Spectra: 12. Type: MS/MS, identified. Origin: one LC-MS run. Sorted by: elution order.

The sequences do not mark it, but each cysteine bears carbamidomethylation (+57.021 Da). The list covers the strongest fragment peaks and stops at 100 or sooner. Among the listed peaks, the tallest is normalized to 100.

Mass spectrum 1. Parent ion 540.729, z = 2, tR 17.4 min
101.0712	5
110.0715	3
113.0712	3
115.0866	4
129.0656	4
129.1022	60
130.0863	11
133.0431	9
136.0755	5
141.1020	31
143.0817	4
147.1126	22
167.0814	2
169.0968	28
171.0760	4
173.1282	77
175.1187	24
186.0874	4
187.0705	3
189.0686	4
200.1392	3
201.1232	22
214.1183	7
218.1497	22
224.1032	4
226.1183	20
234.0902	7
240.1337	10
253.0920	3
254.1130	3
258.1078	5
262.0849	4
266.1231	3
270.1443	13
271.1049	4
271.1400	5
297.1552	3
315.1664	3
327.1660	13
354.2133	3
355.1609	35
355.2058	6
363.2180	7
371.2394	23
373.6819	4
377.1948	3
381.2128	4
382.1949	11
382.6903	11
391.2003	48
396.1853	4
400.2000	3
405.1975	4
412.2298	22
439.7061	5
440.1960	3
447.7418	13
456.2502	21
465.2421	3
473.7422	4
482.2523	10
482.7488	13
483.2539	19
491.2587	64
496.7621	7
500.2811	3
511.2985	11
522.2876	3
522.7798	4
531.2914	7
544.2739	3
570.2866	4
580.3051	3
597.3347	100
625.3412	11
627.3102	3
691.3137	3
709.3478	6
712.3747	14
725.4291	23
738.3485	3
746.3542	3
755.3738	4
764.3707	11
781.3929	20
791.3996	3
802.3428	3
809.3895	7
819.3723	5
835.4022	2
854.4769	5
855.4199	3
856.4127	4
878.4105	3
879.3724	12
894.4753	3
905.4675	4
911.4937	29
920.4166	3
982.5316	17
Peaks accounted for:
y1: 147.11
y2: 218.15
y3: 381.21
y4: 544.27
y5: 691.31
y6: 819.37
y7: 920.42
b2: 262.08
y1-H2O: 129.10
y1-NH3: 130.09
y2-H2O: 200.14
y2-NH3: 201.12
y5-CH4SO: 627.31
y6-CH4SO: 755.37
y6-NH3: 802.34
y7-CH4SO: 856.41
a1: 133.04
a2: 234.09
immonium Q: 101.07
immonium Y: 136.08
Best candidate: CTQM[Oxidation]YYAK
Match probability: 0.90
Other candidates: none close
PTMs: oxidation on M4 | Molecular formula: C46H69N11O15S2 | Theoretical neutral mass: 1079.4416 Da | Explained intensity: 17% | Backbone bonds with an ion: 7 of 7 | Organism: Marchantia polymorpha | Order not shown by the fragments: none

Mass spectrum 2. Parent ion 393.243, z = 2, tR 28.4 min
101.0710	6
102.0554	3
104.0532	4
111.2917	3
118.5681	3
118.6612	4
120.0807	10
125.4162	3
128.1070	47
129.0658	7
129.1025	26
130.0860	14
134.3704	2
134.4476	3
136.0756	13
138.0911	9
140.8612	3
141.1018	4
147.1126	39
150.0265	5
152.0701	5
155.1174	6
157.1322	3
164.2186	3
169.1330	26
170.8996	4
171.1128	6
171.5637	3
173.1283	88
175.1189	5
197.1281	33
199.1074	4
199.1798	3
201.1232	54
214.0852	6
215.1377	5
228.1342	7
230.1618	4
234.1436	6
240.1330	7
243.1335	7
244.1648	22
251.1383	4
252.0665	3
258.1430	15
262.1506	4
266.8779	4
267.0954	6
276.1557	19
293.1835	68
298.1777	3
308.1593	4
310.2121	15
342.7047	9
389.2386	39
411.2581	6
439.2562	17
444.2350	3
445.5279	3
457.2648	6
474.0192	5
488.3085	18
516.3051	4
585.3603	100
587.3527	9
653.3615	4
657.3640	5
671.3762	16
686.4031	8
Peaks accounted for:
y1: 147.11
y2: 276.16
y3: 389.24
y4: 488.31
y5: 585.36
y5++: 293.18
y6: 686.40
b2: 201.12
b3: 298.18
y1-H2O: 129.10
y1-NH3: 130.09
y2-H2O: 258.14
a2: 173.13
int. PV-CO: 169.13
int. TP-CO: 171.11
int. PV: 197.13
int. TP: 199.11
int. LE-CO: 215.14
int. LE: 243.13
int. PVL: 310.21
int. TPVL: 411.26
int. PVLE: 439.26
immonium E: 102.06
Best candidate: VTPVLEK
Match probability: 0.99
Other candidates: none close
PTMs: none | Molecular formula: C36H64N8O11 | Theoretical neutral mass: 784.4695 Da | Explained intensity: 67% | Backbone bonds with an ion: 6 of 6 | Organism: Marchantia polymorpha | Order not shown by the fragments: none

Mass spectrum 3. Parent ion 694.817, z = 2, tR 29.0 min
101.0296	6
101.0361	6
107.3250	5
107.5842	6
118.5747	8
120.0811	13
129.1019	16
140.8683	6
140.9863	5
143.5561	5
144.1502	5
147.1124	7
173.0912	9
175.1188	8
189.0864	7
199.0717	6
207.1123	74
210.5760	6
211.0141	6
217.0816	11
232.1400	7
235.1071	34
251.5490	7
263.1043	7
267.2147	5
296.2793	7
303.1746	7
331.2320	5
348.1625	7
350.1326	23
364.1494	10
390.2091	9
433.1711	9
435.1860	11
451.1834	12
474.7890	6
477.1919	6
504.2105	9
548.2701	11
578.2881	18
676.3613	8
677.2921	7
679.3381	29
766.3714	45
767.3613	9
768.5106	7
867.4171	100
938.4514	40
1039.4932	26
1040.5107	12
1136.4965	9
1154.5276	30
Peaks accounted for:
y1: 175.12
y2: 232.14
y3: 303.17
y4: 390.21
y6: 578.29
y7: 679.34
y8: 766.37
y9: 867.42
y10: 938.45
y11: 1039.49
y12: 1154.53
b2: 235.11
b3: 350.13
b4: 451.18
b4-H2O: 433.17
b5-H2O: 504.21
a2: 207.11
int. TA: 173.09
int. TS: 189.09
int. DT-H2O: 199.07
int. DT: 217.08
int. FD: 263.10
int. FDT: 364.15
int. FDTA: 435.19
immonium F: 120.08
Best candidate: SFDTATSTSTSAGR
Match probability: 0.99
Other candidates: none close
PTMs: none | Molecular formula: C55H89N17O25 | Theoretical neutral mass: 1387.6216 Da | Explained intensity: 74% | Backbone bonds with an ion: 11 of 13 | Order not shown by the fragments: S1-F2, S9-T10

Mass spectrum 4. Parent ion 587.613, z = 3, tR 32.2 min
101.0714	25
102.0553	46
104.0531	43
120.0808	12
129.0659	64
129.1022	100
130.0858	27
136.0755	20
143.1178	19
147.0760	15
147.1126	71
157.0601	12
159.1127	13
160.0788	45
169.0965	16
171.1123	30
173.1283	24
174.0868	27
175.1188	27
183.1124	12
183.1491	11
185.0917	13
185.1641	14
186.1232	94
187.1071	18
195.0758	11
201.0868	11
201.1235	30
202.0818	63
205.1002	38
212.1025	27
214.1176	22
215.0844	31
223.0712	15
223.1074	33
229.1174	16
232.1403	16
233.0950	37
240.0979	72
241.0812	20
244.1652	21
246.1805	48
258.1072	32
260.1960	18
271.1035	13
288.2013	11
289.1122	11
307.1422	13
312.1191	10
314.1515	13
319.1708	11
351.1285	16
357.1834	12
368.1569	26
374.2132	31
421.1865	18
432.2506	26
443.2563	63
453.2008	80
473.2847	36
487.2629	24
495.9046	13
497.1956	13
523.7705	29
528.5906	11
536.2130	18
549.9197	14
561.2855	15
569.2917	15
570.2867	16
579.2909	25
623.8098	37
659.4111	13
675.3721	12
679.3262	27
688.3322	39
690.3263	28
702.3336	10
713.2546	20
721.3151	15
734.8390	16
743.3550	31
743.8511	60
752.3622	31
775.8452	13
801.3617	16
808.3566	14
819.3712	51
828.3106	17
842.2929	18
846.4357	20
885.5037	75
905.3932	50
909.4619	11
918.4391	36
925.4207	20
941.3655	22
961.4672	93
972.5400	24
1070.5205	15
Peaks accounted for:
y1: 147.11
y2: 246.18
y5: 561.29
y6: 690.33
y7: 819.37
y8: 918.44
y9++: 523.77
y11++: 623.81
y12++: 688.33
y13++: 752.36
b2: 258.11
y1-H2O: 129.10
y1-NH3: 130.09
y7-H2O: 801.36
y10-H2O++: 579.29
y12-H2O++: 679.33
y13-H2O++: 743.36
y13-NH3++: 743.85
b2-H2O: 240.10
b2-NH3: 241.08
b3-H2O: 368.16
b4-H2O: 497.20
b8-NH3: 925.42
a1: 102.06
immonium Q: 101.07
Best candidate: EQQEAEKVEEEGEVK
Match probability: 0.99
Other candidates: none close
PTMs: none | Molecular formula: C72H117N19O32 | Theoretical neutral mass: 1759.8112 Da | Explained intensity: 33% | Backbone bonds with an ion: 10 of 14 | Order not shown by the fragments: E1-Q2, A5-E6, E11-E13

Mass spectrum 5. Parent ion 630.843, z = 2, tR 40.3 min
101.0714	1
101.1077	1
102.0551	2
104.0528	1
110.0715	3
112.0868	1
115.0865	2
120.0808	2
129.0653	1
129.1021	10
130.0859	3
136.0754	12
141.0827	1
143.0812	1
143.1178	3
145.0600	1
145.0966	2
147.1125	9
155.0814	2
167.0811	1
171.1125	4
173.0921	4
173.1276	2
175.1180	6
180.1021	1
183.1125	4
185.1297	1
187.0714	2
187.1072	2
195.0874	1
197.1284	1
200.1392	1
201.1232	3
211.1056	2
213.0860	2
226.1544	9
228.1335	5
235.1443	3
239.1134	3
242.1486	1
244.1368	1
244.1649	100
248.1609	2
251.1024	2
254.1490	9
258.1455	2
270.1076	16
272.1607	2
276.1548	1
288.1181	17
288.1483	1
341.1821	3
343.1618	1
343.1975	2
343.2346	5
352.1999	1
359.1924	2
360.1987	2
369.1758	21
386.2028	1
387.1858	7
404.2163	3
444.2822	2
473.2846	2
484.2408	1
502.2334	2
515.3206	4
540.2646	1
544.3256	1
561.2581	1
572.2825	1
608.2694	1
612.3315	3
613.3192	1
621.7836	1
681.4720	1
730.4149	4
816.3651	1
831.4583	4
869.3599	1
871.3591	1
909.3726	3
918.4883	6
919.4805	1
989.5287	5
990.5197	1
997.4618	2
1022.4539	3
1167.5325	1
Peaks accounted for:
y1: 147.11
y2: 276.15
y3: 404.22
y7: 730.41
y8: 831.46
y9: 918.49
y10: 989.53
b2: 173.09
b3: 272.16
b4: 343.20
y1-H2O: 129.10
y1-NH3: 130.09
y2-H2O: 258.15
y3-H2O: 386.20
y3-NH3: 387.19
b2-H2O: 155.08
b3-H2O: 254.15
b7-H2O: 612.33
a2: 145.10
a3: 244.16
int. GA: 129.07
int. VA-CO: 143.12
int. VA: 171.11
int. TV-CO: 173.13
int. TV-H2O: 183.11
int. VQ-CO: 200.14
int. TV: 201.12
int. VQ: 228.13
int. TVAS: 359.19
immonium Q: 101.07
immonium K: 101.11
immonium E: 102.06
Best candidate: ATVASTVGAVQEK
Match probability: 0.99
Other candidates: none close
PTMs: none | Molecular formula: C53H93N15O20 | Theoretical neutral mass: 1259.6721 Da | Explained intensity: 56% | Backbone bonds with an ion: 8 of 12 | Organism: Marchantia polymorpha | Order not shown by the fragments: A1-T2, V7-V10

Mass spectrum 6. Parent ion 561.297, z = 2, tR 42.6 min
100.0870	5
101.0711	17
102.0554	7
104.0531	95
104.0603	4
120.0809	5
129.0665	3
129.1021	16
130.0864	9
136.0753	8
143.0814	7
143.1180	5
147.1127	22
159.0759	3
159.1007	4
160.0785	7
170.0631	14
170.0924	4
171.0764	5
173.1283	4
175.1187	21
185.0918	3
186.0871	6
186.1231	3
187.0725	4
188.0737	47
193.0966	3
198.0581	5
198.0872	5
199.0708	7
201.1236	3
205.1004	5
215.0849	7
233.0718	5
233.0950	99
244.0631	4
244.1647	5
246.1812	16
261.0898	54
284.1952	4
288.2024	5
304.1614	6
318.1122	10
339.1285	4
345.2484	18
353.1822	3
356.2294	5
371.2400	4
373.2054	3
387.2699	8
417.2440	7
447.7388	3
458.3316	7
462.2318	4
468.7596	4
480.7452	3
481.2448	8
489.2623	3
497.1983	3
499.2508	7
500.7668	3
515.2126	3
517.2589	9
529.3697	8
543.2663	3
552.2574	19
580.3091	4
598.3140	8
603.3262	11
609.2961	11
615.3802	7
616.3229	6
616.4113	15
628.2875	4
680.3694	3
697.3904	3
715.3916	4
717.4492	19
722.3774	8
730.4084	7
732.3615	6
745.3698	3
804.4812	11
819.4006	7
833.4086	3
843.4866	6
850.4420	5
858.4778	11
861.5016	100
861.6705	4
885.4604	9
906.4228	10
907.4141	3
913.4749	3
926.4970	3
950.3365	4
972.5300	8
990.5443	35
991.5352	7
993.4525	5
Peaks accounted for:
y1: 147.11
y2: 246.18
y3: 345.25
y4: 458.33
y5: 529.37
y7: 717.45
y8: 804.48
y9: 861.50
y10: 990.54
b2: 261.09
b3: 318.11
y1-H2O: 129.10
y1-NH3: 130.09
y9-H2O: 843.49
y10-H2O: 972.53
a2: 233.10
int. SA: 159.08
int. EG: 187.07
int. ALV: 284.20
int. TSAL: 373.21
immonium E: 102.06
immonium M: 104.05
Best candidate: MEGSTSALVVK
Match probability: 0.99
Other candidates: none close
PTMs: none | Molecular formula: C47H84N12O17S | Theoretical neutral mass: 1120.5798 Da | Explained intensity: 52% | Backbone bonds with an ion: 9 of 10 | Organism: Marchantia polymorpha | Order not shown by the fragments: T5-S6

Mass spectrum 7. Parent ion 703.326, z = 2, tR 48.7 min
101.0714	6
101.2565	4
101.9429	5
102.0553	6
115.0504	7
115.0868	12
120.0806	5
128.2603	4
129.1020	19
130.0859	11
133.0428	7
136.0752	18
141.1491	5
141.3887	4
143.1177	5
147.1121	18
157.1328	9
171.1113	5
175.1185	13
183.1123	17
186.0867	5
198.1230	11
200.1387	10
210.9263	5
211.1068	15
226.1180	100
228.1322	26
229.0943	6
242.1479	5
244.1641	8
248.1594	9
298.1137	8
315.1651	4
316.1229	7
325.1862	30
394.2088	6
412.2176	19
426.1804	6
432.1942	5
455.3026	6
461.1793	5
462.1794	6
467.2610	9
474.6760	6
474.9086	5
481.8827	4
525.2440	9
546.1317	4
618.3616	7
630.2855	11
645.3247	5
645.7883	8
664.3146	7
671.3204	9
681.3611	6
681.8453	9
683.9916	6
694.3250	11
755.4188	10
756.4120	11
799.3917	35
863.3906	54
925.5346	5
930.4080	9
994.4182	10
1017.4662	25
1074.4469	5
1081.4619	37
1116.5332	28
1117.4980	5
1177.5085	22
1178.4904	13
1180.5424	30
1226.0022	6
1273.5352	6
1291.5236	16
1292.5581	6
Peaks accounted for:
y1: 175.12
y7: 863.39
y7++: 432.19
y9: 1081.46
b2: 226.12
b3: 325.19
b4: 412.22
y7-CH4SO: 799.39
y9-CH4SO: 1017.47
y10-CH4SO: 1116.53
y11-H2O++: 645.79
b4-H2O: 394.21
b5-H2O: 525.24
a2: 198.12
parent-CH4SO++: 671.32
parent-H2O++: 694.33
int. QVS: 315.17
immonium Q: 101.07
immonium E: 102.06
Best candidate: PQVSMPEESM[Oxidation]VR
Match probability: 0.90
Other candidates: none close
PTMs: oxidation on M10 | Molecular formula: C57H96N16O21S2 | Theoretical neutral mass: 1404.6377 Da | Explained intensity: 45% | Backbone bonds with an ion: 5 of 11 | Organism: Marchantia polymorpha | Order not shown by the fragments: P1-Q2, P6-V11

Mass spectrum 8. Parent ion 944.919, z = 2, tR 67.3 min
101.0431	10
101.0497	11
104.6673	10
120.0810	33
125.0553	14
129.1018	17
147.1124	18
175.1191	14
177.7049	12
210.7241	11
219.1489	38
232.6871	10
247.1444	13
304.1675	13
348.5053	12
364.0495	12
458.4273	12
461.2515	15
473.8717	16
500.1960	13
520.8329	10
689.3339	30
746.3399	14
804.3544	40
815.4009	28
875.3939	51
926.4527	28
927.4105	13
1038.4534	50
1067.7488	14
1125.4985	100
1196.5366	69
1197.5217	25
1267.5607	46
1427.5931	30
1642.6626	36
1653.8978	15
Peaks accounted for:
y1: 147.11
y3: 461.25
y5: 689.33
y6: 804.35
y7: 875.39
y8: 1038.45
y9: 1125.50
y10: 1196.54
y11: 1267.56
y12: 1427.59
y15: 1642.66
b2: 247.14
b3: 304.17
y1-H2O: 129.10
b8-H2O: 746.34
a2: 219.15
immonium F: 120.08
Best candidate: VFGGTCAASYADNNWQK
Match probability: 0.99
Other candidates: none close
PTMs: only the fixed ones | Molecular formula: C82H117N23O27S | Theoretical neutral mass: 1887.8210 Da | Explained intensity: 68% | Backbone bonds with an ion: 12 of 16 | Organism: Marchantia polymorpha | Order not shown by the fragments: V1-F2, G4-T5, W15-Q16

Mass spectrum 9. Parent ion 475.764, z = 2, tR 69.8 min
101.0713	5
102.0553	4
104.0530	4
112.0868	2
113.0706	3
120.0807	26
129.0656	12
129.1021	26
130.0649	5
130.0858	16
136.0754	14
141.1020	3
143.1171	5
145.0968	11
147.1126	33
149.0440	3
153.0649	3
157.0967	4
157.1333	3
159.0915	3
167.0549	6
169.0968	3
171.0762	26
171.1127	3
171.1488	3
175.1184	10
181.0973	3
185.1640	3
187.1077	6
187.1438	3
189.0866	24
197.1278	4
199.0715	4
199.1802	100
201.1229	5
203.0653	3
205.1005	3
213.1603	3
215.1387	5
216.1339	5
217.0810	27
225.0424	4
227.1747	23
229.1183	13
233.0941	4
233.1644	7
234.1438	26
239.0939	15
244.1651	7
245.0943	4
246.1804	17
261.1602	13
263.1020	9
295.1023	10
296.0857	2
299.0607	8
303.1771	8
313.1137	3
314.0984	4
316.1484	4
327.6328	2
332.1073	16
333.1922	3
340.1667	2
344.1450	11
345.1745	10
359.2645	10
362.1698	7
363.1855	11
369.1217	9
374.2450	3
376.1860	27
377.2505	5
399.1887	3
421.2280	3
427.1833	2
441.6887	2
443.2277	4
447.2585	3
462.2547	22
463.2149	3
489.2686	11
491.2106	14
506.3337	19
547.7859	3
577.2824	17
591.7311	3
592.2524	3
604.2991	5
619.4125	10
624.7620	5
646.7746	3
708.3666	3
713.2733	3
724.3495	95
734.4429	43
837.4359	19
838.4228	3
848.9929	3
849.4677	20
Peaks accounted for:
y1: 147.11
y2: 246.18
y3: 359.26
y4: 506.33
y5: 619.41
y6: 734.44
y7: 849.47
b2: 217.08
b3: 332.11
y1-H2O: 129.10
y1-NH3: 130.09
b2-H2O: 199.07
b3-H2O: 314.10
b4-H2O: 427.18
a2: 189.09
int. DDI: 344.15
int. DIF: 376.19
int. DDIF: 491.21
immonium F: 120.08
Best candidate: TDDIFLVK
Match probability: 0.99
Other candidates: none close
PTMs: none | Molecular formula: C44H71N9O14 | Theoretical neutral mass: 949.5120 Da | Explained intensity: 33% | Backbone bonds with an ion: 7 of 7 | Organism: Marchantia polymorpha | Order not shown by the fragments: none
Likely interfering peptide: LLFDVESK (2+), giving b2 227.17, y2 234.14, y3 363.19, b3 374.25, y4 462.25, b4 489.27, y5 577.28, y6 724.35, y7 837.44

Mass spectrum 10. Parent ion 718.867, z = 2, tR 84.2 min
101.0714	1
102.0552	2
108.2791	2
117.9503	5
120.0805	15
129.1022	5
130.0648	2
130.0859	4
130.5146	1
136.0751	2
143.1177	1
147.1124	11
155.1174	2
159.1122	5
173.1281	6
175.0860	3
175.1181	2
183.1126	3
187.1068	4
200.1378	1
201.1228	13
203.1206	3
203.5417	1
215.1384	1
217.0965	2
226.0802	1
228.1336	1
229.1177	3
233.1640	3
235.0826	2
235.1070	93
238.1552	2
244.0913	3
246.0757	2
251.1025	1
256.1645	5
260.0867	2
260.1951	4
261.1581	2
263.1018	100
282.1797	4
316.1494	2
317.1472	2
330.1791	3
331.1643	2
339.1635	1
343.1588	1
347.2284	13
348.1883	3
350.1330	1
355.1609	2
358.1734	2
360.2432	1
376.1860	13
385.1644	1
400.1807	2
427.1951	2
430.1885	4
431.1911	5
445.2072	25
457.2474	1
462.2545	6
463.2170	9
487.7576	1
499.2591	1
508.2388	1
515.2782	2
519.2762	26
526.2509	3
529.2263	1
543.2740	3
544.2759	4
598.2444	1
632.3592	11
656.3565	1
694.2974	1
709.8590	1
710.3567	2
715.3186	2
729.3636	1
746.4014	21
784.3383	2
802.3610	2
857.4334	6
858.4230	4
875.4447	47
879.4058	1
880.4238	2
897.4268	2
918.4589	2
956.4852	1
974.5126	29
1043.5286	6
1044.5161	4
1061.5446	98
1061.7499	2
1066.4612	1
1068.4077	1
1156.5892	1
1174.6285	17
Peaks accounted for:
y1: 147.11
y2: 260.20
y3: 347.23
y4: 462.25
y5: 519.28
y6: 632.36
y7: 746.40
y8: 875.44
y9: 974.51
y9++: 487.76
y10: 1061.54
y11: 1174.63
b2: 263.10
b3: 376.19
b4: 463.22
b8: 918.46
y1-H2O: 129.10
y1-NH3: 130.09
y8-H2O: 857.43
y8-NH3: 858.42
y10-H2O: 1043.53
y10-NH3: 1044.52
b3-H2O: 358.17
b4-H2O: 445.21
b5-H2O: 544.28
a2: 235.11
a3: 348.19
parent-H2O++: 709.86
parent-NH3++: 710.36
int. SV-CO: 159.11
int. IS-CO: 173.13
int. IS-H2O: 183.11
int. SV: 187.11
int. NI-CO: 200.14
int. IS: 201.12
int. EN-H2O: 226.08
int. NI: 228.13
int. VE: 229.12
int. FI-CO: 233.16
int. EN: 244.09
int. GDS: 260.09
int. FI: 261.16
int. SVE: 316.15
int. VEN: 343.16
int. NIGD: 400.18
immonium E: 102.06
immonium F: 120.08
Best candidate: DFISVENIGDSIK
Match probability: 0.99
Other candidates: none close
PTMs: none | Molecular formula: C63H101N15O23 | Theoretical neutral mass: 1435.7195 Da | Explained intensity: 86% | Backbone bonds with an ion: 11 of 12 | Organism: Marchantia polymorpha | Order not shown by the fragments: D1-F2

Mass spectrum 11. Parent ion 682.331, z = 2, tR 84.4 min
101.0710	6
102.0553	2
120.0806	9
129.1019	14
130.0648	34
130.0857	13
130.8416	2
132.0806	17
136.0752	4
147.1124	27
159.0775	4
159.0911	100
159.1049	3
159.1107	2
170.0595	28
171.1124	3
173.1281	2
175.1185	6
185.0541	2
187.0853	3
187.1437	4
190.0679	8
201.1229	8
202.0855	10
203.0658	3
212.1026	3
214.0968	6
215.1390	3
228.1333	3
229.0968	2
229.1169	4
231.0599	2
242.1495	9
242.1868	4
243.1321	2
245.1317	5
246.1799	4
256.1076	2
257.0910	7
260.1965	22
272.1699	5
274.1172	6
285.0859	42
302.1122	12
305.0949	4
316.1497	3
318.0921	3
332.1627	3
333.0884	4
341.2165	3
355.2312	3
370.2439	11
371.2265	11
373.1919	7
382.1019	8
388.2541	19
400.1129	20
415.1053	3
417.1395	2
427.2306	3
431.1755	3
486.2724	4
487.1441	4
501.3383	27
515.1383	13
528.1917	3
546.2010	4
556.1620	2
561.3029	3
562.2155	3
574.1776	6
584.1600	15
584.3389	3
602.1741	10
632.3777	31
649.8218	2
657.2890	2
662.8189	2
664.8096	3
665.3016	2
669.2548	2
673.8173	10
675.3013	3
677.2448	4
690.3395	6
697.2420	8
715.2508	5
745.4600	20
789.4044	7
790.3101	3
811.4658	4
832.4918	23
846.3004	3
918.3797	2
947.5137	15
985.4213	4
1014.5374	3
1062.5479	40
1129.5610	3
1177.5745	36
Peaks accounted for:
y1: 147.11
y2: 260.20
y3: 388.25
y4: 501.34
y5: 632.38
y6: 745.46
y7: 832.49
y8: 947.51
y9: 1062.55
y10: 1177.57
b2: 302.11
b3: 417.14
y1-H2O: 129.10
y1-NH3: 130.09
y2-H2O: 242.19
y3-H2O: 370.24
y3-NH3: 371.23
a2: 274.12
parent-NH3++: 673.82
int. SL-CO: 173.13
int. DS-H2O: 185.05
int. SL: 201.12
int. DS: 203.07
int. DD: 231.06
int. LQ: 242.15
int. LM: 245.13
int. DSL: 316.15
int. DDS: 318.09
int. SLM: 332.16
int. LQL: 355.23
int. MLQ: 373.19
int. DDSL: 431.18
int. LMLQ: 486.27
immonium Q: 101.07
immonium W: 159.09
Best candidate: WDDDSLMLQLK
Match probability: 0.99
Other candidates: none close
PTMs: none | Molecular formula: C60H94N14O20S | Theoretical neutral mass: 1362.6490 Da | Explained intensity: 56% | Backbone bonds with an ion: 10 of 10 | Organism: Marchantia polymorpha | Order not shown by the fragments: none

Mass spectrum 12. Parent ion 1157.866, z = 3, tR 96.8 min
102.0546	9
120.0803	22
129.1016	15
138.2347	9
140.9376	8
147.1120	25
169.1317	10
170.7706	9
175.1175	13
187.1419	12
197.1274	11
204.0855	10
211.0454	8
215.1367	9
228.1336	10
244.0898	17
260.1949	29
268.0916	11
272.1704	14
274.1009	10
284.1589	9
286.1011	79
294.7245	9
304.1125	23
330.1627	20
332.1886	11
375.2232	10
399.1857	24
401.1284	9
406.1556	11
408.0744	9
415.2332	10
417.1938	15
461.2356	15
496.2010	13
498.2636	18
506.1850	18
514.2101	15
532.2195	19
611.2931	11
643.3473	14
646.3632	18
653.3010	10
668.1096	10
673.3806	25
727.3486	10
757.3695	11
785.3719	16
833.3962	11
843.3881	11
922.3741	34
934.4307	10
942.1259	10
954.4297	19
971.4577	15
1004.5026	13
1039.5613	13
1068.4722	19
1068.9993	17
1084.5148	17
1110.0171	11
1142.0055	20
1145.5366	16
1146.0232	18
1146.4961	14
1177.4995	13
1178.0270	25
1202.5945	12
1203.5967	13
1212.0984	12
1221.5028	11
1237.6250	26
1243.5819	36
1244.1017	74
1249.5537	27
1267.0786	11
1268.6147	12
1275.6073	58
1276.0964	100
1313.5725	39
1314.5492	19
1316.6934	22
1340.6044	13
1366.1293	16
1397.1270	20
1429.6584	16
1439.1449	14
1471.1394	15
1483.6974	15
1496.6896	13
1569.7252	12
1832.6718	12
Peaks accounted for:
y1: 147.11
y2: 260.19
y3: 375.22
y5: 653.30
y11: 1313.57
y16++: 954.43
y18++: 1068.47
y19++: 1142.01
y22++: 1275.61
y24++: 1397.13
b3: 304.11
b4: 417.19
b5: 532.22
b8: 922.37
y1-H2O: 129.10
y19-CH4SO++: 1110.02
y22-NH3++: 1267.08
b3-H2O: 286.10
b4-H2O: 399.19
b5-H2O: 514.21
int. DTG: 274.10
int. TLD: 330.16
int. PVAF: 415.23
int. DFNE: 506.19
immonium E: 102.05
immonium F: 120.08
Best candidate: DSTLDFNEPVAFLDTGIWHPM[Oxidation]APTM[Oxidation]YDDIK
Match probability: 0.90
Other candidates: none close
PTMs: oxidation on M21 and oxidation on M25 | Molecular formula: C156H227N35O51S2 | Theoretical neutral mass: 3470.5687 Da | Explained intensity: 35% | Backbone bonds with an ion: 13 of 29 | Organism: Marchantia polymorpha | Order not shown by the fragments: D1-T3, N7-E8, P9-A11, L13-D14, T15-H19, P20-M25, Y26-D27

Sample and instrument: The sample is from Marchantia polymorpha. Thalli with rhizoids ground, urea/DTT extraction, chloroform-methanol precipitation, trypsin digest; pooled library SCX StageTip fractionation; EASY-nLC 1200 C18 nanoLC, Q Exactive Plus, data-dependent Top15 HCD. Sample details: run type: fraction series; material: thallus with rhizoids; pooled conditions: Tak-1, Tak-2, Mpfer-1, Mpmri-1; extract: strong cation exchange fractionation; fraction: SCX fraction 5. Protein cleavage by trypsin. Spectra were acquired by HCD fragmentation; the instrument was Q Exactive Plus.